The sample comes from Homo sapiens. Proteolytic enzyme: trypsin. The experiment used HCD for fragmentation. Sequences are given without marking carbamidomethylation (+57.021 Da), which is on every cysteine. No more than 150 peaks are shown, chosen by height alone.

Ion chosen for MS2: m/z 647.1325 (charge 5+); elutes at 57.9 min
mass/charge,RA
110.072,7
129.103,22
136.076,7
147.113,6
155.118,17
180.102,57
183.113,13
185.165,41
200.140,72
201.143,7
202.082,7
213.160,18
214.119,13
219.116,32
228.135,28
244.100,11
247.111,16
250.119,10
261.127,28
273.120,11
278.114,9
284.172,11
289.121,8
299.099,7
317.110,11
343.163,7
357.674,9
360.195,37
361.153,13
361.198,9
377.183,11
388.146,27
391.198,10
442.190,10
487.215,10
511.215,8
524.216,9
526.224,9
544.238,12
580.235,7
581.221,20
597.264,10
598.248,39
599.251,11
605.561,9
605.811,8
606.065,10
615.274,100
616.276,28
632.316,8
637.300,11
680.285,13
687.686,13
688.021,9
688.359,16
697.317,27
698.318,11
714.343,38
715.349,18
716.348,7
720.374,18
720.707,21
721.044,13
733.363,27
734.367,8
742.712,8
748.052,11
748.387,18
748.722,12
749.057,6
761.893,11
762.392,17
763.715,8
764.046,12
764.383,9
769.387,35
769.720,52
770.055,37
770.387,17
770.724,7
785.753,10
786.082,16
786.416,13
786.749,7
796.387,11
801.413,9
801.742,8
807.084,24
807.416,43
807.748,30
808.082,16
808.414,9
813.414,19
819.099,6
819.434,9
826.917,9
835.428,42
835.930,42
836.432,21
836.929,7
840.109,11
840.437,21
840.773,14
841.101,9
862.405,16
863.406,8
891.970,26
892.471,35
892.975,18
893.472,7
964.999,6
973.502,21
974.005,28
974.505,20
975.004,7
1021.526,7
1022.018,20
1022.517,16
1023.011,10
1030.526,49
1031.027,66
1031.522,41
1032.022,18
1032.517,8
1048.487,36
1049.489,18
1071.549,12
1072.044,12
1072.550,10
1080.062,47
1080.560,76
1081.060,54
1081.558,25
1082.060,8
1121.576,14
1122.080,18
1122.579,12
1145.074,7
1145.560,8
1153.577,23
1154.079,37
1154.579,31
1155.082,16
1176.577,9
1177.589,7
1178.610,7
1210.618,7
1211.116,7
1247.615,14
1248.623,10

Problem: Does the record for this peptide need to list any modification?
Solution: Yes, the peptide bears oxidation on M10.

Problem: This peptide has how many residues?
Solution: It has 27 residues.

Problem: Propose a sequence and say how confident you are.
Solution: NLDSNAVVIM(+15.99)VNYIFFKAKWETSFNHK - 0.99

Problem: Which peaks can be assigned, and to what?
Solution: [(147.113, "y1"), (284.172, "y2"), (632.316, "y5"), (733.363, "y6"), (862.405, "y7"), (1048.487, "y8"), (1176.577, "y9"), (1247.615, "y10"), (688.359, "y11++"), (761.893, "y12++"), (835.428, "y13++"), (891.970, "y14++"), (973.502, "y15++"), (1030.526, "y16++"), (1080.062, "y17++"), (720.374, "y17+++"), (1153.577, "y18++"), (769.387, "y18+++"), (807.084, "y19+++"), (840.109, "y20+++"), (228.135, "b2"), (343.163, "b3"), (544.238, "b5"), (615.274, "b6"), (714.343, "b7"), (813.414, "b8"), (129.103, "y1-H2O"), (826.917, "y13-NH3++"), (1021.526, "y16-H2O++"), (1022.018, "y16-NH3++"), (1071.549, "y17-NH3++"), (1121.576, "y18-CH4SO++"), (1145.074, "y18-NH3++"), (526.224, "b5-H2O"), (597.264, "b6-H2O"), (598.248, "b6-NH3"), (697.317, "b7-NH3"), (796.387, "b8-NH3"), (200.140, "a2"), (185.165, "internal VI-CO"), (202.082, "internal SN"), (213.160, "internal VI"), (214.119, "internal VN"), (219.116, "internal M(+15.99)V-CO"), (247.111, "internal M(+15.99)V"), (250.119, "internal NY-CO"), (261.127, "internal IM(+15.99)"), (273.120, "internal SNA"), (278.114, "internal NY"), (299.099, "internal DSN-H2O"), (317.110, "internal DSN"), (360.195, "internal VIM(+15.99)"), (361.153, "internal M(+15.99)VN"), (377.183, "internal VNY"), (388.146, "internal DSNA"), (391.198, "internal NYI"), (524.216, "internal M(+15.99)VNY"), (110.072, "immonium H"), (136.076, "immonium Y"), (201.143, "a2 isotope"), (361.198, "internal VIM(+15.99) isotope"), (599.251, "b6-NH3 isotope"), (616.276, "b6 isotope"), (698.318, "b7-NH3 isotope"), (715.349, "b7 isotope"), (716.348, "b7 2nd isotope"), (720.707, "y17+++ isotope"), (721.044, "y17+++ 2nd isotope"), (734.367, "y6 isotope"), (762.392, "y12++ isotope"), (769.720, "y18+++ isotope"), (770.055, "y18+++ 2nd isotope"), (770.387, "y18+++ 3rd isotope"), (807.416, "y19+++ isotope"), (807.748, "y19+++ 2nd isotope"), (808.082, "y19+++ 3rd isotope"), (835.930, "y13++ isotope"), (836.432, "y13++ 2nd isotope"), (836.929, "y13++ 3rd isotope"), (840.437, "y20+++ isotope"), (840.773, "y20+++ 2nd isotope"), (841.101, "y20+++ 3rd isotope"), (863.406, "y7 isotope"), (892.471, "y14++ isotope"), (892.975, "y14++ 2nd isotope"), (893.472, "y14++ 3rd isotope"), (974.005, "y15++ isotope"), (974.505, "y15++ 2nd isotope"), (975.004, "y15++ 3rd isotope"), (1022.517, "y16-NH3++ isotope"), (1023.011, "y16-NH3++ 2nd isotope"), (1031.027, "y16++ isotope"), (1031.522, "y16++ 2nd isotope"), (1032.022, "y16++ 3rd isotope"), (1049.489, "y8 isotope"), (1072.044, "y17-NH3++ isotope"), (1072.550, "y17-NH3++ 2nd isotope"), (1080.560, "y17++ isotope"), (1081.060, "y17++ 2nd isotope"), (1081.558, "y17++ 3rd isotope"), (1122.080, "y18-CH4SO++ isotope"), (1122.579, "y18-CH4SO++ 2nd isotope"), (1154.079, "y18++ isotope"), (1154.579, "y18++ 2nd isotope"), (1155.082, "y18++ 3rd isotope"), (1177.589, "y9 isotope"), (1248.623, "y10 isotope")]